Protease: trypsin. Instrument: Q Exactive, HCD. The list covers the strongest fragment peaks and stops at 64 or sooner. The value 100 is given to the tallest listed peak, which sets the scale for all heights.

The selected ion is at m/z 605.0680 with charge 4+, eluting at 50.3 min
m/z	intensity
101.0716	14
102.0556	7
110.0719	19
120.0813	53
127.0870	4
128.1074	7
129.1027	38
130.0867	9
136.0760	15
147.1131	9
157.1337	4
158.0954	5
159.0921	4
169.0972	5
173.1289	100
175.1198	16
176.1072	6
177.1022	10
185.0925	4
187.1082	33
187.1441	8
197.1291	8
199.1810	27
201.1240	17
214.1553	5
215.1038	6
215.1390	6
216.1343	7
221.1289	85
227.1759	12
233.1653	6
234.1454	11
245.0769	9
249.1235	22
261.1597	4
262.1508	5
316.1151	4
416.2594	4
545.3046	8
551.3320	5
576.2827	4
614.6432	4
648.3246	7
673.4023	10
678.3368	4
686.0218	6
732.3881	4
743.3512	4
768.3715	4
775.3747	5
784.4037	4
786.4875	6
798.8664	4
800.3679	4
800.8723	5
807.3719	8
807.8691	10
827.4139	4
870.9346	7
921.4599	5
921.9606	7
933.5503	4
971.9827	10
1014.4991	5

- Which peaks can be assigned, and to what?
  y1 +R (175.1198); y3 +QL (416.2594); y4 +E (545.3046); y5 +K (673.4023); y6 +L (786.4875); y7 +F (933.5503); y13(2+) (827.4139); y14(2+) +S (870.9346); y15(2+) +T (921.4599); y15(3+) (614.6432); y16(2+) +T (971.9827); y16(3+) (648.3246); y17(3+) +L (686.0218); b2 +TF (249.1235); y1-NH3 (158.0954); b14-H2O(2+) (807.3719); b14-NH3(2+) (807.8691); a2 (221.1289); imm. Q (101.0716); imm. E (102.0556); imm. F (120.0813); y15(2+) M+1 (921.9606)

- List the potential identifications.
  1) TFLLTTSSKEDTC[Carbamidomethyl]FLKEQLR (99%)

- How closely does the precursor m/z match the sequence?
  The m/z should be 605.0650 in theory, so the error is +5.0 ppm.

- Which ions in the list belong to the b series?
  b2.